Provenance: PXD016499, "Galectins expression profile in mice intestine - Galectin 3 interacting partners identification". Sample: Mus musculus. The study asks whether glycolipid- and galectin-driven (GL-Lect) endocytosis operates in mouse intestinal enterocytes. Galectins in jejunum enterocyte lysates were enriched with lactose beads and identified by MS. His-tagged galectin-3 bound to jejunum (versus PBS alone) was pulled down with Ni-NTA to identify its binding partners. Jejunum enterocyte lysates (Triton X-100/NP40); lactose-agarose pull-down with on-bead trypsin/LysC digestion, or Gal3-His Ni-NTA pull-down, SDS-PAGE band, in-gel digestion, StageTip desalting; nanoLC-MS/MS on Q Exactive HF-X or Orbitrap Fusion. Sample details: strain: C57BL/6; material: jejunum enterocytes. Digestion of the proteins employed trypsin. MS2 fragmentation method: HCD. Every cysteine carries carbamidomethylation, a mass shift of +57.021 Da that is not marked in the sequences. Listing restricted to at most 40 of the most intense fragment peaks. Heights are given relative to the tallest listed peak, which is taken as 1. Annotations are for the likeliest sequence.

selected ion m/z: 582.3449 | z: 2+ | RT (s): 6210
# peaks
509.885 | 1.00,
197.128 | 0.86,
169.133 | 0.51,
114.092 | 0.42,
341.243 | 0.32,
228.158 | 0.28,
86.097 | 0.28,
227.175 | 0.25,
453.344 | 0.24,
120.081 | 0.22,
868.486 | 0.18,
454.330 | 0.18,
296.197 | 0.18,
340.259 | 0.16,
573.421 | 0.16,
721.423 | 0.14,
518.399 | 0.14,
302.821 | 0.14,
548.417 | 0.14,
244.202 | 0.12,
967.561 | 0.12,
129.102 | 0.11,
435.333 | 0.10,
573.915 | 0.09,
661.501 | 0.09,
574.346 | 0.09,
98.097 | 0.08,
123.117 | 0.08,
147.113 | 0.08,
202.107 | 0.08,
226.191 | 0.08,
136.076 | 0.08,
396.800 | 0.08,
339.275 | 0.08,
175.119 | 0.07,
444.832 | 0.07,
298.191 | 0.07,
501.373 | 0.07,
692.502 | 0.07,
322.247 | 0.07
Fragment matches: {"147.113": "y1 +K", "721.423": "y7", "868.486": "y8 +F", "967.561": "y9 +V", "197.128": "b2 +[Delta:H(2)C(2)]-VA", "296.197": "b3 +V", "129.102": "y1-H2O", "98.097": "a1", "169.133": "a2", "86.097": "imm L/I", "120.081": "imm F"}
Interpretation: [Delta:H(2)C(2)]-VAVFFGGLSIK
Confidence: 0.85
Lower-ranked matches: none found
PTMs: an acetaldehyde adduct on the N-terminus
Monoisotopic mass: 1162.6750 Da
Intensity explained: 36%
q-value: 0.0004
Protein match: Spliceosome RNA helicase Ddx39b (Ddx39b, Q9Z1N5)
Location: 145-155